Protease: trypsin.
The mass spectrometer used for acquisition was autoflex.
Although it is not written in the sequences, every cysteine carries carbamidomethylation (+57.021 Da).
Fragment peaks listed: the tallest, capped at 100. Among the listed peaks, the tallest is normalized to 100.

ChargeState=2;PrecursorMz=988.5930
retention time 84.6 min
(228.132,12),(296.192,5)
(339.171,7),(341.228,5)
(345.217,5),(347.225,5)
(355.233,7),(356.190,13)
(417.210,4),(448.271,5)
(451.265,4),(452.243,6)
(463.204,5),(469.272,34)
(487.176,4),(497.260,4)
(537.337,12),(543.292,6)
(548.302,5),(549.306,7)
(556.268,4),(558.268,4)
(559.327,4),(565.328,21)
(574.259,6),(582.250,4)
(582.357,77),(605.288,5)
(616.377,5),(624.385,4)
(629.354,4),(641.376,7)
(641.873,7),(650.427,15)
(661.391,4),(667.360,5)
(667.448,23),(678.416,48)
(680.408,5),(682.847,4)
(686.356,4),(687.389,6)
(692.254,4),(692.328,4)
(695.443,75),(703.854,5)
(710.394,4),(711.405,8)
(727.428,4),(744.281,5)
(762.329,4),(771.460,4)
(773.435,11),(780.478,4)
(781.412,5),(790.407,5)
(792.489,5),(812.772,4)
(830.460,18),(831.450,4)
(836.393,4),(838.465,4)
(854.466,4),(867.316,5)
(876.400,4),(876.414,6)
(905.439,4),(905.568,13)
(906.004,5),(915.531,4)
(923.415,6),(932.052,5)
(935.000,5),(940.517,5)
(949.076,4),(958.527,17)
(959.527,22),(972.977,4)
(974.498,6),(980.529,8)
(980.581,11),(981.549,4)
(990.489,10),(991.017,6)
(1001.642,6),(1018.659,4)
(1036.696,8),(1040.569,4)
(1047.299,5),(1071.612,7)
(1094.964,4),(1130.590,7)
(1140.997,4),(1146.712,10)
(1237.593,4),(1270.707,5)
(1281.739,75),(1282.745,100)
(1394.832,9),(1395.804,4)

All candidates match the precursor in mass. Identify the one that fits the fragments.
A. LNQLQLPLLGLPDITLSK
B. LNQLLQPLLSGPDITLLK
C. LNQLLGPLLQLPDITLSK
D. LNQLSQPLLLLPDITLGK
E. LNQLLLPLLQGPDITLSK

E, which is LNQLLLPLLQGPDITLSK. Matched b and y fragment ions: 7 for A, 6 for B, 9 for C, 5 for D and 19 for E.

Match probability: 99%
Peaks accounted for:
mz,ion
1282.75,y12+i
582.36,b5
1281.74,y12
695.44,b6
678.42,b6-17
469.27,b4
667.45,a6
565.33,b5-17
830.46,y8
958.53,y9
356.19,b3
905.57,b8
228.13,b2
773.44,y7
1146.71,b10
1394.83,y13
339.17,b3-17
641.87,y12(2+)+i
1071.61,y10
355.23,int(QLL)
641.38,y12(2+)
452.24,b4-17
1001.64,b9-17
448.27,y4
347.23,y3
932.05,y17(2+)
792.49,b7
940.52,y9-18
1018.66,b9
451.27,b4-18